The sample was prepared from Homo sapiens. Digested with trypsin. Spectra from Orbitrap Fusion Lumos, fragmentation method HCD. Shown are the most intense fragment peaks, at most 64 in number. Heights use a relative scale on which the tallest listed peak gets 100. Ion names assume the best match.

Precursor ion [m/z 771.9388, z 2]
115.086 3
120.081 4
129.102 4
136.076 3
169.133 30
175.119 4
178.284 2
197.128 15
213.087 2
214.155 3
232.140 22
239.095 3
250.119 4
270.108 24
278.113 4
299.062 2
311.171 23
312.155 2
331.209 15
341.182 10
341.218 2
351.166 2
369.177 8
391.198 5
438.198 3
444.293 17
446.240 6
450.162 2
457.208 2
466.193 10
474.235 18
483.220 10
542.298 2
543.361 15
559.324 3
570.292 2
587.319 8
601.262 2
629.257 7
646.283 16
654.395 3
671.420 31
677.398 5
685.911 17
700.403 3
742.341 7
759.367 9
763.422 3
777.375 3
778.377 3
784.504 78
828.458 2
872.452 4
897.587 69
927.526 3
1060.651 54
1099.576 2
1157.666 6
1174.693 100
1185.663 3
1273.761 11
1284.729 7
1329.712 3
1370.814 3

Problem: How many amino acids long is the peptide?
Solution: 14 residues long.

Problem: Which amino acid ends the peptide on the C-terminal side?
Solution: Arginine (R)

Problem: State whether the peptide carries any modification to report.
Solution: No, none.

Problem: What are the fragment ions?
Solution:
175.119  y1 +R
232.140  y2 +G
331.209  y3 +V
444.293  y4 +L
543.361  y5 +V
671.420  y6 +Q
784.504  y7 +L
897.587  y8 +I
1060.651  y9 +Y
1174.693  y10 +N
1273.761  y11 +V
1370.814  y12 +P
685.911  y12++
270.108  b3 +GDP
369.177  b4 +V
483.220  b5 +N
646.283  b6 +Y
759.367  b7 +I
872.452  b8 +L
1099.576  b10 +QV
654.395  y6-NH3
1157.666  y10-NH3
677.398  y12-NH3++
351.166  b4-H2O
466.193  b5-NH3
629.257  b6-NH3
742.341  b7-NH3
341.182  a4
763.422  precursor-NH3++
169.133  int. PV-CO
197.128  int. PV
213.087  int. DP
250.119  int. NY-CO
278.113  int. NY
311.171  int. PVN
312.155  int. DPV
341.218  int. LQV
391.198  int. NYI
474.235  int. PVNY
587.319  int. PVNYI
700.403  int. PVNYIL
136.076  Y immonium

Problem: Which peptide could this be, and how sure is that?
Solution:
- GDPVNYILQVLVGR, 0.99